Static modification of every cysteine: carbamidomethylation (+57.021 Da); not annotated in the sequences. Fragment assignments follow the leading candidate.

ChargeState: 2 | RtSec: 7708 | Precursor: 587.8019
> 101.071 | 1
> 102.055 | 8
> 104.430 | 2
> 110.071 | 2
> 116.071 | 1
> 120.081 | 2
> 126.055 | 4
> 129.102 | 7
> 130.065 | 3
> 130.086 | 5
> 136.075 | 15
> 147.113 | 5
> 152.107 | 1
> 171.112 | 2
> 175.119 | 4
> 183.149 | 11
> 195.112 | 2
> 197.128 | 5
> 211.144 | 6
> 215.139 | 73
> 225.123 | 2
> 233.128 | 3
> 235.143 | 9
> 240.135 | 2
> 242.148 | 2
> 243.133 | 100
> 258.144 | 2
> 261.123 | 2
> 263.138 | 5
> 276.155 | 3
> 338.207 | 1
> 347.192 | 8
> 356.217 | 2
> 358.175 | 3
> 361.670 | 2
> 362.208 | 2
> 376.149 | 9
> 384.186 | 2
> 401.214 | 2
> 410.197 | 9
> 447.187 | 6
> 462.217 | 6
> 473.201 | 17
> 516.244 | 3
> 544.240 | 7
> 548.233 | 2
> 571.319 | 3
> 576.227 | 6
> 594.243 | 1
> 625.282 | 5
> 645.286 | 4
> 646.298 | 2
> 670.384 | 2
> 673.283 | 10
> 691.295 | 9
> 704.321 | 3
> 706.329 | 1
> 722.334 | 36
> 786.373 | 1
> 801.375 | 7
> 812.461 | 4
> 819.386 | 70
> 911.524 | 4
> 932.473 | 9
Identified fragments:
imm(E) 102.055
y1-H2O+ 129.102
y1-NH3+ 130.086
imm(Y) 136.075
y1+ 147.113
internal LP-CO 183.149
internal PP 195.112
internal LP 211.144
a2+ 215.139
b2-H2O+ 225.123
internal PY-CO 233.128
b2+ 243.133
y2-H2O+ 258.144
internal PY 261.123
y2+ 276.155
b3-H2O+ 338.207
y3+ 347.192
b3+ 356.217
internal PPY 358.175
y6++ 361.670
internal PYD 376.149
y7++ 410.197
internal PYDA 447.187
y4+ 462.217
internal PPYD 473.201
internal PPYDA 544.240
internal PYDAE 576.227
y5+ 625.282
internal PPYDAE 673.283
y6-H2O+ 704.321
y6+ 722.334
y7-H2O+ 801.375
y7+ 819.386
y8+ 932.473
Putative peptide: LELPPYDAEK, confident
Theoretical neutral mass: 1173.5918 Da
Precursor error: -2.1 ppm
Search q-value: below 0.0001
Protein: ABC transporter, quaternary amine uptake transporter family, substrate-binding protein (L490_3215, A0ABR4R9R4)
Precursor neutral mass: 1173.589 Da
Residues whose order the peaks leave open: L1-E2

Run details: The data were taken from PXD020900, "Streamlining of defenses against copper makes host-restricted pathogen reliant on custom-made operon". Material from Bordetella bronchiseptica was analysed. Sample conditions: material: cells; medium: Stainer-Scholte medium. The protein sample was treated with trypsin for digestion. Data were collected on Q Exactive.